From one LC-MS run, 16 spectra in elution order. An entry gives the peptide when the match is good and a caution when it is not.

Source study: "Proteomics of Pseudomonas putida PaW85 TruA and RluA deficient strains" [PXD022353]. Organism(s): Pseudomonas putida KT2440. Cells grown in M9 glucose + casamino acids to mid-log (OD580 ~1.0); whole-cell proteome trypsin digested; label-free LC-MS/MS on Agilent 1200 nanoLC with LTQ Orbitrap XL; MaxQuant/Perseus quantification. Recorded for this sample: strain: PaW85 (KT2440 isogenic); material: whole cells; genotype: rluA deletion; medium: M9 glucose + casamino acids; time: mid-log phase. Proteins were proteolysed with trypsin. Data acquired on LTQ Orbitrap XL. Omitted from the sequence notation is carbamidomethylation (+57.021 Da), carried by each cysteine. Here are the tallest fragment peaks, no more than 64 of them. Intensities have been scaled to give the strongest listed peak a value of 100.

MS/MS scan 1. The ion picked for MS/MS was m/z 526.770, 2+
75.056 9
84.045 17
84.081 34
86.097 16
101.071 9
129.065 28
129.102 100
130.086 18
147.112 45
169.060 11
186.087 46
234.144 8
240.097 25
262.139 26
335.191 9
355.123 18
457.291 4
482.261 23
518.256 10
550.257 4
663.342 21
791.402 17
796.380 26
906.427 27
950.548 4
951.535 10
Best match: TREYLQDK - almost certain
Calculated mass: 1051.5298 Da; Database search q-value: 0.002
Peaks accounted for:
75.056 9 ?
84.045 17 immonium E-H2O
84.081 34 immonium K-NH3
86.097 16 immonium L/I
101.071 9 immonium Q
129.065 28 ?
129.102 100 y1-H2O
130.086 18 y1-NH3
147.112 45 y1
169.060 11 ?
186.087 46 ?
234.144 8 ?
240.097 25 ?
262.139 26 y2
335.191 9 ?
355.123 18 ?
457.291 4 ?
482.261 23 ?
518.256 10 prec-NH3++
550.257 4 b4
663.342 21 b5
791.402 17 b6
796.380 26 ?
906.427 27 b7
950.548 4 ?
951.535 10 ?

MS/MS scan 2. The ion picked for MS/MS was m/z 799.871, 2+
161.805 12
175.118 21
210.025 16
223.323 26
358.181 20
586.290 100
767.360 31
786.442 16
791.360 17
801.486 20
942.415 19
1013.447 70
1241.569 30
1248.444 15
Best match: SGGRIDAASCGYQTR - highly likely
Calculated mass: 1597.7267 Da; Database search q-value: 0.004
Peaks accounted for:
161.805 12 ?
175.118 21 y1
210.025 16 ?
223.323 26 ?
358.181 20 b4
586.290 100 b6
767.360 31 ?
786.442 16 ?
791.360 17 prec-NH3++
801.486 20 ?
942.415 19 y8
1013.447 70 y9
1241.569 30 y11
1248.444 15 ?

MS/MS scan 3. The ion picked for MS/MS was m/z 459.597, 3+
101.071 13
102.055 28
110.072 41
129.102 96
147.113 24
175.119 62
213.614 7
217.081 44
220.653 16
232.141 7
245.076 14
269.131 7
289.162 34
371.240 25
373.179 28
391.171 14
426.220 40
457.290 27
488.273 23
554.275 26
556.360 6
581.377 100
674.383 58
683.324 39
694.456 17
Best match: RLTPLIEQHGGR - almost certain
Calculated mass: 1375.7684 Da; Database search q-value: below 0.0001
Peaks accounted for:
101.071 13 immonium Q
102.055 28 immonium E
110.072 41 immonium H
129.102 96 ?
147.113 24 ?
175.119 62 y1
213.614 7 y4++
217.081 44 ?
220.653 16 ?
232.141 7 y2
245.076 14 ?
269.131 7 y5-NH3++
289.162 34 y3
371.240 25 b3
373.179 28 ?
391.171 14 ?
426.220 40 y4
457.290 27 ?
488.273 23 ?
554.275 26 y5
556.360 6 ?
581.377 100 b5
674.383 58 ?
683.324 39 y6
694.456 17 b6

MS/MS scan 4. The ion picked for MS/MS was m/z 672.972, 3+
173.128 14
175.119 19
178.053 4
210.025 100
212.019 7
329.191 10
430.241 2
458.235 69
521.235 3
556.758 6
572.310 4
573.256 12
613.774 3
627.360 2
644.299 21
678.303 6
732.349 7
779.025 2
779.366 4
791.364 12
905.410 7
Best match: TVDHMKEEAANFADPADR - highly likely
Calculated mass: 2015.9007 Da; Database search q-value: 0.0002
Peaks accounted for:
173.128 14 a2
175.119 19 y1
178.053 4 ?
210.025 100 ?
212.019 7 ?
329.191 10 ?
430.241 2 ?
458.235 69 y4
521.235 3 b9++
556.758 6 b10++
572.310 4 ?
573.256 12 y5
613.774 3 b11++
627.360 2 ?
644.299 21 y6
678.303 6 b12-H2O++
732.349 7 ?
779.025 2 ?
779.366 4 ?
791.364 12 y7
905.410 7 y8

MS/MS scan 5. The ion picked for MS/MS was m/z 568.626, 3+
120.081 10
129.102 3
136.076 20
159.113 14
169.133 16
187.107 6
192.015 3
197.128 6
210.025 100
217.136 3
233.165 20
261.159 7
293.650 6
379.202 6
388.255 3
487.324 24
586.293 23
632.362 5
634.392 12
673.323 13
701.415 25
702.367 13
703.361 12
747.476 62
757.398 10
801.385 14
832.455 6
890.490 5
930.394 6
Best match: FRVLANMAQSPQEGR - highly likely
Calculated mass: 1702.8573 Da; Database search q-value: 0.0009
Peaks accounted for:
120.081 10 immonium F
129.102 3 ?
136.076 20 ?
159.113 14 ?
169.133 16 ?
187.107 6 ?
192.015 3 ?
197.128 6 ?
210.025 100 ?
217.136 3 ?
233.165 20 ?
261.159 7 ?
293.650 6 y5++
379.202 6 ?
388.255 3 ?
487.324 24 ?
586.293 23 y5
632.362 5 ?
634.392 12 ?
673.323 13 y6
701.415 25 b6
702.367 13 ?
703.361 12 ?
747.476 62 ?
757.398 10 ?
801.385 14 y7
832.455 6 b7
890.490 5 ?
930.394 6 ?

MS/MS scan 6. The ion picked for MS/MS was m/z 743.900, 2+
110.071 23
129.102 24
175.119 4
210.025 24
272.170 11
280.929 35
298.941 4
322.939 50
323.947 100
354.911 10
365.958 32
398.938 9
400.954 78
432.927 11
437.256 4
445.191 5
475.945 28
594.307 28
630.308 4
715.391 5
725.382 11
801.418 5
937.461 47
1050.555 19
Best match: VTVHLGEGWHVPR - highly likely
Calculated mass: 1485.7841 Da; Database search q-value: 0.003
Peaks accounted for:
110.071 23 immonium H
129.102 24 ?
175.119 4 y1
210.025 24 ?
272.170 11 y2
280.929 35 ?
298.941 4 ?
322.939 50 ?
323.947 100 ?
354.911 10 ?
365.958 32 ?
398.938 9 ?
400.954 78 ?
432.927 11 ?
437.256 4 b4
445.191 5 ?
475.945 28 ?
594.307 28 y10++
630.308 4 ?
715.391 5 ?
725.382 11 ?
801.418 5 ?
937.461 47 y8
1050.555 19 y9

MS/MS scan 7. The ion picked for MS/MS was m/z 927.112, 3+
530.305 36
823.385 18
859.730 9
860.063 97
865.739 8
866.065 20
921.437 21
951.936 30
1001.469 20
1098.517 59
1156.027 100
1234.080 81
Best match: ALQGVDGHVEWVEAERPTCDAGQVR - highly likely
Calculated mass: 2778.3144 Da; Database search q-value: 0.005
Peaks accounted for:
530.305 36 y5
823.385 18 ?
859.730 9 ?
860.063 97 ?
865.739 8 y23+++
866.065 20 ?
921.437 21 prec-NH3+++
951.936 30 y16++
1001.469 20 y17++
1098.517 59 y19++
1156.027 100 y20++
1234.080 81 y22++

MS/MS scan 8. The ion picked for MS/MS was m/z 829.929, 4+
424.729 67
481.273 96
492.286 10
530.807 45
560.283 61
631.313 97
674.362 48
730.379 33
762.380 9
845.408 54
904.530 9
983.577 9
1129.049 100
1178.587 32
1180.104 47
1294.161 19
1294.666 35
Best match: IRPAHICLVPETRQELTTEGGLDVAGQEAR - highly likely
Calculated mass: 3315.6994 Da; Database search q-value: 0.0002
Peaks accounted for:
424.729 67 b7++
481.273 96 b8++
492.286 10 ?
530.807 45 b9++
560.283 61 y5
631.313 97 y6
674.362 48 ?
730.379 33 y7
762.380 9 ?
845.408 54 y8
904.530 9 ?
983.577 9 ?
1129.049 100 y21++
1178.587 32 y22++
1180.104 47 b21++
1294.161 19 b23++
1294.666 35 b23++ 13C

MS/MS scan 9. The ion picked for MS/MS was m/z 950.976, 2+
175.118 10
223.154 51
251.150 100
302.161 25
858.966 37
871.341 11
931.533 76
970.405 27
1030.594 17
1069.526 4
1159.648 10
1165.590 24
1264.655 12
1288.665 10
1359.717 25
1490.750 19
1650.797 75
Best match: HLCMAEEVPVQSFVVR - almost certain
Calculated mass: 1899.9335 Da; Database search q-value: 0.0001
Peaks accounted for:
175.118 10 y1
223.154 51 a2
251.150 100 b2
302.161 25 ?
858.966 37 ?
871.341 11 b7
931.533 76 y8
970.405 27 b8
1030.594 17 y9
1069.526 4 ?
1159.648 10 y10
1165.590 24 ?
1264.655 12 ?
1288.665 10 y11
1359.717 25 y12
1490.750 19 y13
1650.797 75 y14

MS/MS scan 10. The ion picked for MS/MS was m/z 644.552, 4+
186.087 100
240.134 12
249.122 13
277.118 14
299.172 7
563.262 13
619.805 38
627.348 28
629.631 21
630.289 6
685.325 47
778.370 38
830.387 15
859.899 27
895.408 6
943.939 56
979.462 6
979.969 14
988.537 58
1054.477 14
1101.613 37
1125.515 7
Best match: GQFEGVAPAYWMLASHSCTVHAR - almost certain
Calculated mass: 2574.1896 Da; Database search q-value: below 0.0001
Peaks accounted for:
186.087 100 b2
240.134 12 internal-APA
249.122 13 internal-FE-CO
277.118 14 internal-FE
299.172 7 ?
563.262 13 y10++
619.805 38 y11++
627.348 28 ?
629.631 21 y16+++
630.289 6 ?
685.325 47 y12++
778.370 38 y13++
830.387 15 y7
859.899 27 y14++
895.408 6 y15++
943.939 56 y16++
979.462 6 y17++
979.969 14 ?
988.537 58 ?
1054.477 14 y9
1101.613 37 ?
1125.515 7 y10

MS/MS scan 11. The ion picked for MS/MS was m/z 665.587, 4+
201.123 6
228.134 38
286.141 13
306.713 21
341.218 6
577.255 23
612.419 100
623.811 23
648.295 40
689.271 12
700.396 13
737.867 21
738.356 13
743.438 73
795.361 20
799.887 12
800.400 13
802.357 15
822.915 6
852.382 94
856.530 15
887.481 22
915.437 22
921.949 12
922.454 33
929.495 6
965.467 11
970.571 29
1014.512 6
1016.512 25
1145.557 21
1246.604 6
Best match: MQYEHLLVAVDLTEECDPVIKR isolated at M+1 - highly likely
Calculated mass: 2657.3193 Da
Peaks accounted for:
201.123 6 ?
228.134 38 ?
286.141 13 internal-AVD
306.713 21 y5++
341.218 6 ?
577.255 23 ?
612.419 100 y5
623.811 23 y10++
648.295 40 ?
689.271 12 b5
700.396 13 ?
737.867 21 y12++
738.356 13 ?
743.438 73 ?
795.361 20 ?
799.887 12 ?
800.400 13 y20+++
802.357 15 b6
822.915 6 y14++
852.382 94 ?
856.530 15 ?
887.481 22 y7
915.437 22 b7
921.949 12 ?
922.454 33 ?
929.495 6 ?
965.467 11 ?
970.571 29 ?
1014.512 6 b8
1016.512 25 y8
1145.557 21 y9
1246.604 6 y10

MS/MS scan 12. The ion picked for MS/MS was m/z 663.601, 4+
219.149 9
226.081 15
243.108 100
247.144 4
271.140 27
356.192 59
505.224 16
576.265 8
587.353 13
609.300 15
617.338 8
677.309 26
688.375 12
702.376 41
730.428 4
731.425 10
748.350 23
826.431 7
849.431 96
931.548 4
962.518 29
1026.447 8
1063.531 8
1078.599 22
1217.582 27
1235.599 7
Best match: NQIPVIAQHTGADSASVIFDAVQAAK - about even
Peaks accounted for:
219.149 9 ?
226.081 15 b2-NH3
243.108 100 b2
247.144 4 ?
271.140 27 internal-QAA
356.192 59 b3
505.224 16 ?
576.265 8 ?
587.353 13 y6
609.300 15 ?
617.338 8 ?
677.309 26 ?
688.375 12 ?
702.376 41 y7
730.428 4 ?
731.425 10 ?
748.350 23 ?
826.431 7 ?
849.431 96 y8
931.548 4 ?
962.518 29 y9
1026.447 8 ?
1063.531 8 ?
1078.599 22 ?
1217.582 27 ?
1235.599 7 ?

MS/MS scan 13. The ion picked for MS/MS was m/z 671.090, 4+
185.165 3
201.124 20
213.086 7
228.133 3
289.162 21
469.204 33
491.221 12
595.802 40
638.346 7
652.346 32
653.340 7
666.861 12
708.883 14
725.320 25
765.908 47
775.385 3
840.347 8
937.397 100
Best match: VLDLSHTHVMGILNITPDSFSDGGR - highly likely
Calculated mass: 2680.3279 Da; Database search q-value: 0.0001
Peaks accounted for:
185.165 3 a2
201.124 20 internal-LS
213.086 7 internal-PD
228.133 3 internal-LN
289.162 21 y3
469.204 33 y9++
491.221 12 y5
595.802 40 b11++
638.346 7 ?
652.346 32 b12++
653.340 7 ?
666.861 12 ?
708.883 14 b13++
725.320 25 y7
765.908 47 b14++
775.385 3 ?
840.347 8 y8
937.397 100 y9

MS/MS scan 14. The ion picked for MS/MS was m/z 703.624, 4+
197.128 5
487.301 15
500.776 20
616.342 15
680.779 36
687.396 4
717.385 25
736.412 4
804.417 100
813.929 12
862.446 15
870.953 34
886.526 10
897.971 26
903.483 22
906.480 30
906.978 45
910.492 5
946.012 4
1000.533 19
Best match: QINKFIEVFDHALANAPVSTEQALR - highly likely
Calculated mass: 2810.4715 Da; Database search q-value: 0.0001
Peaks accounted for:
197.128 5 internal-PV
487.301 15 y4
500.776 20 y9++
616.342 15 y5
680.779 36 ?
687.396 4 ?
717.385 25 y6
736.412 4 ?
804.417 100 y7
813.929 12 b14++
862.446 15 b15-NH3++
870.953 34 b15++
886.526 10 ?
897.971 26 b16-NH3++
903.483 22 y8
906.480 30 b16++
906.978 45 b16++ 13C
910.492 5 ?
946.012 4 b17-H2O++
1000.533 19 y9

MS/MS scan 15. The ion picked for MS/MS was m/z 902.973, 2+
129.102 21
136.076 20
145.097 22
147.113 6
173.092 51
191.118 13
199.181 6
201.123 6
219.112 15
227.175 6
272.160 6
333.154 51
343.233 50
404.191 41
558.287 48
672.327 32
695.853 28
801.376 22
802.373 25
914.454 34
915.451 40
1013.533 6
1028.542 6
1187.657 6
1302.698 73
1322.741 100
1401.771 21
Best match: AFNAVDFDDLILQPVK - highly likely
Calculated mass: 1803.9407 Da; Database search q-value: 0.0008
Peaks accounted for:
129.102 21 y1-H2O
136.076 20 ?
145.097 22 ?
147.113 6 y1
173.092 51 ?
191.118 13 a2
199.181 6 ?
201.123 6 ?
219.112 15 b2
227.175 6 ?
272.160 6 ?
333.154 51 b3
343.233 50 y3
404.191 41 b4
558.287 48 ?
672.327 32 ?
695.853 28 ?
801.376 22 ?
802.373 25 ?
914.454 34 ?
915.451 40 ?
1013.533 6 ?
1028.542 6 ?
1187.657 6 y10
1302.698 73 y11
1322.741 100 ?
1401.771 21 y12

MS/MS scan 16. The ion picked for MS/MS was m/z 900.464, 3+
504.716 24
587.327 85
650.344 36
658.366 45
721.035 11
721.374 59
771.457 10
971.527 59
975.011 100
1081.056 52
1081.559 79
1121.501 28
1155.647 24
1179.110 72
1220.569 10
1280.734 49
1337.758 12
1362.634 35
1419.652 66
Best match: RMEQDYNALVAAGPLVEALAGGVAQR - highly likely
Calculated mass: 2698.3861 Da; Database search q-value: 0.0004
Peaks accounted for:
504.716 24 b8++
587.327 85 y6
650.344 36 ?
658.366 45 y7
721.035 11 ?
721.374 59 ?
771.457 10 y8
971.527 59 y10
975.011 100 ?
1081.056 52 ?
1081.559 79 ?
1121.501 28 b9
1155.647 24 ?
1179.110 72 ?
1220.569 10 b10
1280.734 49 y13
1337.758 12 y14
1362.634 35 b12
1419.652 66 b13